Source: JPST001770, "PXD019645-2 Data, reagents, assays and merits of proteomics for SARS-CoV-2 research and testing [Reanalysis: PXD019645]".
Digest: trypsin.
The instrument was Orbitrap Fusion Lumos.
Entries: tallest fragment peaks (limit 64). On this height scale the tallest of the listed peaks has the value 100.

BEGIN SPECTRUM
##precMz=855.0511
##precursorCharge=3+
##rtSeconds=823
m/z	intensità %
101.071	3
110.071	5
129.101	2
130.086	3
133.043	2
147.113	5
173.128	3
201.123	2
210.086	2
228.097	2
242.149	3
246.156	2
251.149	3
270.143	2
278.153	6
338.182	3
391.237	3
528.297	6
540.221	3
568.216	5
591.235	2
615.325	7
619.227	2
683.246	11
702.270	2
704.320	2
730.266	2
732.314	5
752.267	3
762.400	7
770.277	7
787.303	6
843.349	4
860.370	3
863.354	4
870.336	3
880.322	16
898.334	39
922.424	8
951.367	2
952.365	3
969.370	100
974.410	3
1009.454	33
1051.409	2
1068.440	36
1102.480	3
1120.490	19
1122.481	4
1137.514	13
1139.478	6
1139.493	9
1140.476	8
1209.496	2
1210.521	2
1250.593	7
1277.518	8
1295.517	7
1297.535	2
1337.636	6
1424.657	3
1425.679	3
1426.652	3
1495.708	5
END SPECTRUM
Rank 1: [-17.0265]-QTMSHDSQAVASSLQSC[+57.0215]FSHLMK 99%
Calculated mass: 2562.1301 Da | Precursor error: +0.5 ppm | Explained intensity: 84% | Bonds covered: 18 of 22 | Observed mass: 2562.131 Da | Stretches of unproven order: Q1-H5
Peak annotations:
147.113  y(1) +K
278.153  y(2) +M
391.237  y(3) +L
528.297  y(4) +H
615.325  y(5) +S
762.400  y(6) +F
922.424  y(7) +C[+57.0215]
1009.454  y(8) +S
1137.514  y(9) +Q
1250.593  y(10) +L
1337.636  y(11) +S
1424.657  y(12) +S
1495.708  y(13) +A
568.216  b(5)
683.246  b(6) +D
770.277  b(7) +S
898.334  b(8) +Q
969.370  b(9) +A
1068.440  b(10) +V
1139.478  b(11) +A
129.101  y(1)-H2O
130.086  y(1)-NH3
1120.490  y(9)-NH3
704.320  y(12)-NH3++
752.267  b(7)-H2O
880.322  b(8)-H2O
951.367  b(9)-H2O
1051.409  b(10)-NH3
1209.496  b(12)-NH3
1295.517  b(13)-H2O
540.221  a(5)
870.336  a(8)
173.128  int(SL-CO)
201.123  int(SL)
242.149  int(LQ)
251.149  int(HL)
338.182  int(SHL)
101.071  Imm-Q
110.071  Imm-H
133.043  Imm-C(cam)
1140.476  b(11) iso1